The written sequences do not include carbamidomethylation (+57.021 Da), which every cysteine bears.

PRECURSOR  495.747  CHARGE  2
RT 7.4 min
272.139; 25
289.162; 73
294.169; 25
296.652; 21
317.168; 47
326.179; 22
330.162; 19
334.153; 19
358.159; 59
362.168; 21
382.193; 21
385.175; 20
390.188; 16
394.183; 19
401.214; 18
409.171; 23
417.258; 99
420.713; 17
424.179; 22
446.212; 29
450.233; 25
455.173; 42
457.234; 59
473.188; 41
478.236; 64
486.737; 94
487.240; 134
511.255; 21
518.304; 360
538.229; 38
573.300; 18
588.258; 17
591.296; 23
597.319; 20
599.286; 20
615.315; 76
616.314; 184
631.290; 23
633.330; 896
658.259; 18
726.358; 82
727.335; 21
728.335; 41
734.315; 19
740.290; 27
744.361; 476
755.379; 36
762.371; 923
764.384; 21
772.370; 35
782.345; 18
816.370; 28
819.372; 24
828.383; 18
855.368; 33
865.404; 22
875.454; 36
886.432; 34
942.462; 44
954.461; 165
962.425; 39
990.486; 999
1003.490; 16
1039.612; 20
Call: (fo)-SLEDTKNR (confidence 90%)
Chemical formula: C39H67N13O17 | Calculated mass: 989.4778 Da | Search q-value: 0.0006 | Protein's organism: Homo sapiens | Precursor neutral mass: 989.479 Da | Stretches of unproven order: none
Marked peaks: 289.162 -> y2 | 317.168 -> y5(2+) | 330.162 -> a3 | 358.159 -> b3 | 417.258 -> y3 | 455.173 -> b4-H2O | 473.188 -> b4 | 486.737 -> parent-H2O(2+) | 518.304 -> y4 | 615.315 -> y5-H2O | 633.330 -> y5 | 744.361 -> y6-H2O | 762.371 -> y6 | 816.370 -> b7 | 875.454 -> y7 | 990.486 -> parent

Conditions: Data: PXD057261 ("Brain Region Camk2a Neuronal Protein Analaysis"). The sample is from Mus musculus. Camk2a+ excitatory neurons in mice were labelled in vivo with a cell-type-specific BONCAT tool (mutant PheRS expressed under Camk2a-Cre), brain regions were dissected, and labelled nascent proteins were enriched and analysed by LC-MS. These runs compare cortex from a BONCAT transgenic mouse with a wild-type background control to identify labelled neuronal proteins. Recorded for this sample: extract: BONCAT-labelled protein enrichment (DBCO beads). Protein digestion was performed with trypsin. MS instrument: timsTOF Pro.